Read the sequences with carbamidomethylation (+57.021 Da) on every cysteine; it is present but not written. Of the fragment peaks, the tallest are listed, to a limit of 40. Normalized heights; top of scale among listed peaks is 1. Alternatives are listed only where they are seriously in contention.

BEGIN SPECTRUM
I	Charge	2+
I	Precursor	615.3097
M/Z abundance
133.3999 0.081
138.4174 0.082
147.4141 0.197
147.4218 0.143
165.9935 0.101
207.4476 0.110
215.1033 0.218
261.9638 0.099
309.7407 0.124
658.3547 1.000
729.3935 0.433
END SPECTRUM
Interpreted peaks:
- 658.35: y7
- 729.39: y8
- 215.10: b2
Matches:
#1 VDASQAPSNVGGK [good]
Modified residues: none
Error: +0.1 ppm
Bond coverage: 3 of 12
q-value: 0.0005
Observed mass: 1228.605 Da
Residues the ladder does not order: V1-D2, A3-Q5, P7-K13

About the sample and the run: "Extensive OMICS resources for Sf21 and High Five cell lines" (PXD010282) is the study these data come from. Species in the dataset: Spodoptera frugiperda and Trichoplusia ni. Recorded for this sample: strain: High Five; material: cells; extract: tryptic peptides, high pH reversed-phase prefractionated; method: MaxQuant Andromeda peak list, HCD FTMS. The proteins were cleaved with trypsin. These are deconvoluted peaks, so an ion of higher charge, the precursor included, can appear at its 1+ m/z.